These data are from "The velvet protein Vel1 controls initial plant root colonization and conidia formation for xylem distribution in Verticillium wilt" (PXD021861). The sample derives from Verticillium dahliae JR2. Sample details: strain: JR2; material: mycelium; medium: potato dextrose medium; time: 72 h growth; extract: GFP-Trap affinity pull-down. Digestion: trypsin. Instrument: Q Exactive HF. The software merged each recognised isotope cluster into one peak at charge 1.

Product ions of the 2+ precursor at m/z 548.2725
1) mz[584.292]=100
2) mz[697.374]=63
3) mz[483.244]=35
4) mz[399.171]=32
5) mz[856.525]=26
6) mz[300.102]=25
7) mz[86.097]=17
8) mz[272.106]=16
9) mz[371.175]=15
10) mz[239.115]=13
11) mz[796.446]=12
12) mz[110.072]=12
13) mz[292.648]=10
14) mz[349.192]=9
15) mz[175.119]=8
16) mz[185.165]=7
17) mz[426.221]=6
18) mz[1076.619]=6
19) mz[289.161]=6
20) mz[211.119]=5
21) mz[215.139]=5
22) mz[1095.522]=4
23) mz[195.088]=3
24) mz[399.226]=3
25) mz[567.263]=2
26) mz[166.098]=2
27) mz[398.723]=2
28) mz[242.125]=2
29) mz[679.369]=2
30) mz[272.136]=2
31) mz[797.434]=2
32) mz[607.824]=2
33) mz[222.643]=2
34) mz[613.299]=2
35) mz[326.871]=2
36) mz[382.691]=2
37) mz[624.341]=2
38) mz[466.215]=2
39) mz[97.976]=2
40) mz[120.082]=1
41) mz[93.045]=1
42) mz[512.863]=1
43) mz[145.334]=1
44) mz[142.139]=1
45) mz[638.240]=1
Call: C(pyrocam)GVVITGHNR, 0.70; alternatively another sequence or form, 0.30
Precursor neutral mass: 1094.530 Da
Annotation: 584.292 y5, 697.374 y6, 483.244 y4, 399.171 b4, 300.102 b3, 86.097 imm(L/I), 272.106 a3, 371.175 a4, 796.446 y7, 110.072 imm(H), 292.648 y5 2+, 349.192 y6 2+, 175.119 y1, 426.221 y3, 289.161 y2, 215.139 IT internal, 195.088 GH internal, 567.263 y5-NH3, 398.723 y7 2+, 679.369 y6-H2O, 272.136 y2-NH3, 613.299 b6, 466.215 y4-NH3